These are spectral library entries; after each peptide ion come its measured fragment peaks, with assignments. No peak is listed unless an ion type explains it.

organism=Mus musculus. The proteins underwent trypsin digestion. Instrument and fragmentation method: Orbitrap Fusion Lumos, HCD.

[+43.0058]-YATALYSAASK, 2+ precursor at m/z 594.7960
136.076 = 63 "imm. Y"
179.082 = 100 "a1"
207.076 = 100 "b1"
234.144 = 25 "y2"
278.115 = 65 "b2"
305.182 = 21 "y3"
361.150 = 65 "b3-H2O"
376.219 = 16 "y4"
379.160 = 18 "b3"
432.187 = 55 "b4-H2O"
447.241 = 17 "y9-H2O^2+"
450.197 = 14 "b4"
463.250 = 42 "y5"
482.759 = 24 "y10-H2O^2+"
626.314 = 98 "y6"
739.399 = 97 "y7"
810.436 = 77 "y8"
911.483 = 86 "y9"
982.521 = 55 "y10"
Match confidence: highly likely, 90%